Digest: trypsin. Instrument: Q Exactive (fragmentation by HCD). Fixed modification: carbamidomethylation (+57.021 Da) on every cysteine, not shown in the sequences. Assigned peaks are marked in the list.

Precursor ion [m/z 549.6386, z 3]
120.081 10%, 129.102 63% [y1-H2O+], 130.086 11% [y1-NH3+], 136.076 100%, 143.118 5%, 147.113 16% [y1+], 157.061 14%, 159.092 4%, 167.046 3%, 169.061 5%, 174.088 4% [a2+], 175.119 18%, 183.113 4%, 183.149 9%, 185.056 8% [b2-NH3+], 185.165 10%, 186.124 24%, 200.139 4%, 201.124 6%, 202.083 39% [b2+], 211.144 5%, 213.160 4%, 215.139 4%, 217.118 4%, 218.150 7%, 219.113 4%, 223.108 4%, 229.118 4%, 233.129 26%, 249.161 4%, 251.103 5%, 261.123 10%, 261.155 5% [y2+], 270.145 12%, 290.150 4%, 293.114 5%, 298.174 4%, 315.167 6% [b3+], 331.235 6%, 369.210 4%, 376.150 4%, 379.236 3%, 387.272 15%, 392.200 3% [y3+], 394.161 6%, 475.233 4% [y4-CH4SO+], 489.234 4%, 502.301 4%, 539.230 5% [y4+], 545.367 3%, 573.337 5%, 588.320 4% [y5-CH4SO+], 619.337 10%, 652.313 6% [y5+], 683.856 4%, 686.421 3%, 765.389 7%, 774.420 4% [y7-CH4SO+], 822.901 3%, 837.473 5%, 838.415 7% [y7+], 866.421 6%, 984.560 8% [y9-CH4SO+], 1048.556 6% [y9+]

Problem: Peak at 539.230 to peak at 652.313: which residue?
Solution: The match is leucine or isoleucine (L/I): gap 113.083, residue mass 113.084.

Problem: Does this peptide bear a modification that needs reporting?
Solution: Yes, report oxidation on M12.

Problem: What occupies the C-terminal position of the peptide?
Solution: Lysine (K)

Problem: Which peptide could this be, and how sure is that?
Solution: SNIVGKPLSVLM(ox)MNK
Assignment confidence: 90%
Runners-up: SNIVGKPLSVLMM(ox)NK 10%
Likely co-fragmented peptide: EGLYSDYEHREELADLVR, 4+, precursor 549.27. Ions: 175.119 = y1+, 387.272 = y3+, 502.301 = y4+, 573.337 = y5+, 686.421 = y6+